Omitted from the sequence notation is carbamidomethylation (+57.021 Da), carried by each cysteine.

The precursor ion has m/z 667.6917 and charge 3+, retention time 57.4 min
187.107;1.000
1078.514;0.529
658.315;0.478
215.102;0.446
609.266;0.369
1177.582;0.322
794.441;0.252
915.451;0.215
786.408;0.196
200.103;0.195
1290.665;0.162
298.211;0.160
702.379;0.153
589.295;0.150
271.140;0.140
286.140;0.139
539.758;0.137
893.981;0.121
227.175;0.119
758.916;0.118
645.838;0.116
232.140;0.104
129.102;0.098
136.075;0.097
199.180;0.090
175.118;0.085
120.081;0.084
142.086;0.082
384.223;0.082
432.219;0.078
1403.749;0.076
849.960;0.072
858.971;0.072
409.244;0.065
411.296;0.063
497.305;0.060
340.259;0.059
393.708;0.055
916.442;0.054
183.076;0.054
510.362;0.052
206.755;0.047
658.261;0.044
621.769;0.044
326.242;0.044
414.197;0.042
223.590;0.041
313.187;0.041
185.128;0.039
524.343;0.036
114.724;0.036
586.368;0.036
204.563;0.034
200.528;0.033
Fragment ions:
mz,ion
175.118,y1 +R
232.140,y2 +G
432.219,y4 +AE
658.315,y6 +PE
786.408,y7 +K
393.708,y7++
915.451,y8 +E
1078.514,y9 +Y
539.758,y9++
1177.582,y10 +V
589.295,y10++
1290.665,y11 +L
645.838,y11++
1403.749,y12 +L
702.379,y12++
758.916,y13++ +L
794.441,y14++ +A
893.981,y16++ +AQ
215.102,b2 +DV
286.140,b3 +A
414.197,b4 +Q
849.960,y15-NH3++
187.107,a2
185.128,AL internal
199.180,LL-CO internal
200.103,AQ internal
227.175,LL internal
271.140,AQA internal
298.211,ALL internal
313.187,QAL internal
326.242,LLV internal
340.259,LLL internal
384.223,AQAL internal
411.296,ALLL internal
136.075,imm. Y
Suggested sequence: DVAQALLLVYEKPEAEGR
Confidence: firm
Chemical formula: C89H145N23O29; Precursor error: -2.3 ppm; Intensity explained: 82%; Backbone bonds with an ion: 14 of 17; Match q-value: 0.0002; Neutral mass: 2000.053 Da

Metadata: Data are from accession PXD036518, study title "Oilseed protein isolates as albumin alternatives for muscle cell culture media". Proteins were subjected to digestion with trypsin. Data were collected with HCD fragmentation on Orbitrap Exploris 480.